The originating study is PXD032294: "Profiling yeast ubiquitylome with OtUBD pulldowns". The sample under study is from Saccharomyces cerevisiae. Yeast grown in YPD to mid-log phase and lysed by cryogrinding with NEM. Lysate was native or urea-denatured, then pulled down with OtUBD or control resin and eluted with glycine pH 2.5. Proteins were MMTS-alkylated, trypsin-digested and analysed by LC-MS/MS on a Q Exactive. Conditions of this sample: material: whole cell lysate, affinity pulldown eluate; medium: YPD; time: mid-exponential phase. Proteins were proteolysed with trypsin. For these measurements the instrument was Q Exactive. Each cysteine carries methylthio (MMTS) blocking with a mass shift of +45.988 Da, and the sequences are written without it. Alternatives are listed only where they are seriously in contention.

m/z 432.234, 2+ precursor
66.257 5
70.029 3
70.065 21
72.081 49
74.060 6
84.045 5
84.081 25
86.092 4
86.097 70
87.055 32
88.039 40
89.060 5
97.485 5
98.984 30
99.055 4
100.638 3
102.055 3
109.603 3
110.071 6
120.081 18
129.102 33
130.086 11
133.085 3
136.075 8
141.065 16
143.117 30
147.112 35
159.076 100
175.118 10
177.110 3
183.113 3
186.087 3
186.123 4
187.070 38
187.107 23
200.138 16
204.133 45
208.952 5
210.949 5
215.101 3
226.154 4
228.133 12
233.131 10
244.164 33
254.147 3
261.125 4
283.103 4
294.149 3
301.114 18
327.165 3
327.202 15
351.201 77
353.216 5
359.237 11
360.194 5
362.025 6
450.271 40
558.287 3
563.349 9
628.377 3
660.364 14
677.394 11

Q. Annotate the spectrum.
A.
147.112	y1 +K
204.133	y2 +G
351.201	y3 +F
450.271	y4 +V
563.349	y5 +L
677.394	y6 +N
187.070	b2 +DA
301.114	b3 +N
129.102	y1-H2O
130.086	y1-NH3
186.123	y2-H2O
187.107	y2-NH3
660.364	y6-NH3
283.103	b3-H2O
88.039	a1
159.076	a2
186.087	int AN
200.138	int NL-CO
228.133	int NL
327.202	int NLV
72.081	V immonium
84.081	K-NH3 immonium
86.097	L/I immonium
87.055	N immonium
120.081	F immonium

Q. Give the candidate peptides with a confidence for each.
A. DANLVFGK
ID confidence: near certain